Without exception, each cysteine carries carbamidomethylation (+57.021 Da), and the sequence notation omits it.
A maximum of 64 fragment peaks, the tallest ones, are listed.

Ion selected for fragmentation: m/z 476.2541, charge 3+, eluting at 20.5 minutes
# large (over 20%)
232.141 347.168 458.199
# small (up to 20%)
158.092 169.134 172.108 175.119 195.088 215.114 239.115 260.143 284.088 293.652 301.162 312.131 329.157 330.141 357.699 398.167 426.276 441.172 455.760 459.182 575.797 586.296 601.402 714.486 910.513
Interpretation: MKQEPVKPQEGR, high, 99%
Modifications: none
Molecular formula: C60H103N19O19S
Theoretical neutral mass: 1425.7398 Da
Intensity explained: 63%
Observed mass: 1425.740 Da
Peaks accounted for:
- 158.092: y1-17
- 175.119: y1
- 215.114: y2-17
- 232.141: y2
- 260.143: b2
- 293.652: y5^2+
- 357.699: y6^2+
- 455.760: y8^2+
- 575.797: y10-17^2+
- 586.296: y5
- 910.513: y8

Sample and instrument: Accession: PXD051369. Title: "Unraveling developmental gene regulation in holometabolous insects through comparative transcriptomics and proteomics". In terms of species, the sample is from Bombyx mori. Conditions of this sample: material: whole animal; time: egg, freshly laid (white); stage: egg. Protease: trypsin. The peptide ions were fragmented by HCD; the mass spectrometer was Orbitrap Exploris 480.